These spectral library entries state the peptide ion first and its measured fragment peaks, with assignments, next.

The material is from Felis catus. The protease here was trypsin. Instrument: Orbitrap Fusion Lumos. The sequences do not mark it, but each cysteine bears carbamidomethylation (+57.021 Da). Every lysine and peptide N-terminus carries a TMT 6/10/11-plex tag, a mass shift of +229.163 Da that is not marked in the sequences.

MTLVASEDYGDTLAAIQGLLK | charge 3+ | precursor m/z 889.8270
136.07,38 imm. Y
217.08,12 int(SE)
230.17,21 tag ion
274.10,9 int(GDT)
299.17,8 int(IQG)
332.11,14 int(SED)
336.12,11 int(DYG)
376.27,76 y1
403.14,14 int(ASED)
419.15,10
462.26,9 b2
472.26,9
489.36,67 y2
534.18,7
538.78,12
575.34,33 b3
602.44,21 y3
620.31,13
648.82,8
659.46,100 y4
674.41,78 b4
745.45,72 b5
747.85,14
756.86,43
769.51,9
770.50,26 y5-NH3
787.52,60 y5
790.40,10
804.39,12
832.48,21 b6
900.60,37 y6
961.52,28 b7
971.64,32 y7
1042.68,26 y8
1076.54,99 b8
1239.61,26 b9
1296.63,12 b10
1411.66,16 b11
1494.69,13 b12-H2O
1512.70,7 b12
Estimated confidence: 0.99

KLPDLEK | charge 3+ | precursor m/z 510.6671
102.05,11 imm. E
110.07,28
120.08,9
136.08,33
175.12,17
178.24,8
205.12,8
230.17,42 tag ion
272.17,40
280.22,9
294.22,19 b1++
336.76,26
345.20,21
350.76,27 b2++
376.27,35 y1
393.23,11
409.23,17
430.29,8
456.80,87 b4++
458.28,75
505.32,11 y2
506.32,15
577.86,8 b6++
579.33,43
586.86,9
587.42,8 b1
593.35,16
618.40,45 y3
621.34,100
650.91,11
686.43,25
686.93,66
708.38,18
733.43,8 y4
734.43,21
795.41,52
804.45,8
830.48,36 y5
943.56,9 y6
1008.52,11
Estimated confidence: 0.99

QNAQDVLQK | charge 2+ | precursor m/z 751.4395
121.07,10
150.85,10
173.51,10
178.24,26
219.46,12
230.17,100 tag ion
243.01,11
245.98,12
271.84,12
277.25,11
277.86,11
358.23,39 b1
376.28,37 y1
472.27,23 b2
504.33,35 y2
504.64,13
515.30,12
543.31,17 b3
564.35,15
615.36,15
617.42,46 y3
636.71,12
716.49,36 y4
719.38,14
742.44,17 p-H2O++
742.93,46 p-NH3++
786.40,68 b5
844.40,13
885.45,19
959.57,18 y6
980.52,12
998.55,24 b7
1126.62,15 b8
1144.65,36 y8
1340.17,15
1343.74,28
1344.75,35
1345.77,24
1346.76,38
1347.76,51
Estimated confidence: 0.99

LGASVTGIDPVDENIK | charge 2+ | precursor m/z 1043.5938
103.64,15
143.61,16
143.86,16
148.19,17
148.19,21
148.20,17
148.21,27
148.22,41
148.23,73
148.25,92
148.26,62
148.26,28
148.27,16
148.29,18
177.46,17
203.99,19
230.17,100 tag ion
231.76,20
247.00,18
303.90,18
315.26,24 a1
343.25,45 b1
354.82,20
376.28,74 y1
400.27,30 b2
437.83,23
443.32,29 a3
471.31,58 b3
489.36,31 y2
489.57,20
530.35,35 a4
558.34,81 b4
562.73,21
657.41,51 b5
732.45,49 y4
758.46,28 b6
815.48,35 b7
1026.57,36 y7-NH3
1035.09,23 p-NH3++
1960.75,23
Estimated confidence: 0.99